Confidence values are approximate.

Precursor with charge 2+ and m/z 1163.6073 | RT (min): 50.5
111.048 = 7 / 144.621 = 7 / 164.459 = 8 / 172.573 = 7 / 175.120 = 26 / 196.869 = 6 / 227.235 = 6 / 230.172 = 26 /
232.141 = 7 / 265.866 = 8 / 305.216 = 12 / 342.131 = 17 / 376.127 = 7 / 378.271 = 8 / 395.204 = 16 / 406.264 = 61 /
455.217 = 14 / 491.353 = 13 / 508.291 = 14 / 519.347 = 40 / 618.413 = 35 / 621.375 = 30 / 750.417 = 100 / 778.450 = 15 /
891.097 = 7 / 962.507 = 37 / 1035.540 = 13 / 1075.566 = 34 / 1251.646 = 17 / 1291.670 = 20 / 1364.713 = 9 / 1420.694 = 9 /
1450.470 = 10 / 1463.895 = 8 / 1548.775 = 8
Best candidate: [+304.2071]-TIVC[+57.0215]QESELPDELLYGR
Probability correct: 99%
Calculated monoisotopic mass: 2325.1847 Da; Precursor error: +6.6 ppm; Explained intensity: 84%; Source protein: LanC-like protein 2 (Lancl2, Q9JJK2); Protein positions: 184-200; Measured neutral mass: 2325.200 Da
Fragment matches: y1 (175.120), y2 (232.141), intact tag (305.216), internal PDE (342.131), a1 (378.271), y3 (395.204), b1 (406.264), internal ELPD (455.217), a2 (491.353), y4 (508.291), b2 (519.347), b3 (618.413), y5 (621.375), y6 (750.417), b4 (778.450), y8 (962.507), b6 (1035.540), y9 (1075.566), b8 (1251.646), y11 (1291.670), b9 (1364.713), y12 (1420.694), y13 (1548.775)

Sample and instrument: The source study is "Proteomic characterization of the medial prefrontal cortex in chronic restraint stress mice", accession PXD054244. Sample from Mus musculus. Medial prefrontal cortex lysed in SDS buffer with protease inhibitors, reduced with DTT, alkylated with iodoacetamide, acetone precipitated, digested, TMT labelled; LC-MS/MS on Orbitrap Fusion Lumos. Conditions of this sample: material: medial prefrontal cortex. Protease: trypsin. MS/MS acquired on Orbitrap Fusion Lumos.